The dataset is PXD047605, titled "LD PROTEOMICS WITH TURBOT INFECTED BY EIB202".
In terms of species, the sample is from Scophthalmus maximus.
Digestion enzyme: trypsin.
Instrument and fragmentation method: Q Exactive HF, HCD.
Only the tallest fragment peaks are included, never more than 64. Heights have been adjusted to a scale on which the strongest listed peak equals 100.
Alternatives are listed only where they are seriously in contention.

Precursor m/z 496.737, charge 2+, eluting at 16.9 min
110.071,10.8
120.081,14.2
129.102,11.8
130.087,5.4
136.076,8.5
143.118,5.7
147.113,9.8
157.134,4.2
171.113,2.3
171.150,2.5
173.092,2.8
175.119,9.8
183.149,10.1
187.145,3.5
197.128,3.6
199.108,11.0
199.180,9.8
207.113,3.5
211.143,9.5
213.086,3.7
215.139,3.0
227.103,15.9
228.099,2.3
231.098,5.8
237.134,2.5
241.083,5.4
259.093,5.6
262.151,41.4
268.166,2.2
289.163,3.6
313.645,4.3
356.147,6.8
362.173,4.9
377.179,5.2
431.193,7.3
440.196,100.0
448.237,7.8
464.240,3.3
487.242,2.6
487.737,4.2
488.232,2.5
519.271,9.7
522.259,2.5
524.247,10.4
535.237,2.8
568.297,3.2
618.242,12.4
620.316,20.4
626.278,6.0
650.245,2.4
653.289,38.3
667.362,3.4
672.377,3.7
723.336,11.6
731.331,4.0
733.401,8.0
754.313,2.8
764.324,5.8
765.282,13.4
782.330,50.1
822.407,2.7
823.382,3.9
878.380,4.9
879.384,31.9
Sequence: LPEEFDSR
Reliability: very high, 99%
Modifications: none; Formula: C43H65N11O16; Matched intensity: 64%; Backbone bonds with an ion: 7 of 7; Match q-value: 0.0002; Residues the ladder does not order: none
Assigned peaks:
110.071,10.8 unassigned
120.081,14.2 Imm-F
129.102,11.8 unassigned
130.087,5.4 unassigned
136.076,8.5 unassigned
143.118,5.7 unassigned
147.113,9.8 unassigned
157.134,4.2 unassigned
171.113,2.3 unassigned
171.150,2.5 unassigned
173.092,2.8 unassigned
175.119,9.8 y1
183.149,10.1 a2
187.145,3.5 unassigned
197.128,3.6 unassigned
199.108,11.0 internal PE-CO
199.180,9.8 unassigned
207.113,3.5 unassigned
211.143,9.5 b2
213.086,3.7 unassigned
215.139,3.0 unassigned
227.103,15.9 internal PE
228.099,2.3 unassigned
231.098,5.8 internal EE-CO
237.134,2.5 unassigned
241.083,5.4 internal EE-H2O
259.093,5.6 internal EE
262.151,41.4 y2
268.166,2.2 unassigned
289.163,3.6 unassigned
313.645,4.3 unassigned
356.147,6.8 internal PEE
362.173,4.9 unassigned
377.179,5.2 y3
431.193,7.3 y7-H2O^2+
440.196,100.0 y7^2+
448.237,7.8 unassigned
464.240,3.3 unassigned
487.242,2.6 unassigned
487.737,4.2 prec-H2O^2+
488.232,2.5 unassigned
519.271,9.7 unassigned
522.259,2.5 unassigned
524.247,10.4 y4
535.237,2.8 unassigned
568.297,3.2 unassigned
618.242,12.4 internal PEEFD
620.316,20.4 unassigned
626.278,6.0 unassigned
650.245,2.4 unassigned
653.289,38.3 y5
667.362,3.4 unassigned
672.377,3.7 unassigned
723.336,11.6 unassigned
731.331,4.0 b6
733.401,8.0 unassigned
754.313,2.8 unassigned
764.324,5.8 y6-H2O
765.282,13.4 unassigned
782.330,50.1 y6
822.407,2.7 unassigned
823.382,3.9 unassigned
878.380,4.9 unassigned
879.384,31.9 y7